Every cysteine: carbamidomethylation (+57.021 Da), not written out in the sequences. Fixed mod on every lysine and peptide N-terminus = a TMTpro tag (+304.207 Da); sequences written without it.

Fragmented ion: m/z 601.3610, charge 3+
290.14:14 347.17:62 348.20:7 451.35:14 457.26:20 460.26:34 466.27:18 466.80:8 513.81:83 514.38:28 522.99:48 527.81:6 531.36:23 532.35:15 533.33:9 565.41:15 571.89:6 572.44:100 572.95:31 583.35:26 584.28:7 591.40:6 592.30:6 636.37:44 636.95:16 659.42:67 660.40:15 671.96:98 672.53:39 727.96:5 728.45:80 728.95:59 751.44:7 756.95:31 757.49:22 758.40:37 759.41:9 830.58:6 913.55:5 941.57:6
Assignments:
ion	m/z
y2	290.14
y3	347.17
y4	460.26
y5	531.36
y7	659.42
y8	758.40
b5	830.58
b6^2+	466.27
b7^2+	522.99
b8^2+	572.44
b10^2+	636.37
b11^2+	671.96
b12^2+	728.45
b13^2+	756.95
b6-H2O	913.55
b7-H2O^2+	513.81
y7 isotope	660.40
y8 isotope	759.41
Peptide call: LDLALTLVGAALGDR (99%)
Mods: only the fixed ones
Chemical formula: C74[13C]7H141N19[15N]2O24
Theoretical neutral mass: 1801.0634 Da
Precursor mass error: -1.2 ppm
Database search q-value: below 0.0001
Neutral mass: 1801.061 Da

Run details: The biological material was derived from Streptomyces formicae. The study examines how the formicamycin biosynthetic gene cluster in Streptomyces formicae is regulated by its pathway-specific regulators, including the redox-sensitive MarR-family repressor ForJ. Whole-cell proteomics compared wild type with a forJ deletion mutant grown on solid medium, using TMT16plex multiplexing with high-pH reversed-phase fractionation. Sample details: material: whole-cell biomass; medium: SFM agar; time: 5 days growth. Enzyme: trypsin. Instrument: Orbitrap Eclipse (fragmentation by CID). Low-resolution MS/MS; allow 0.5 m/z on fragment masses.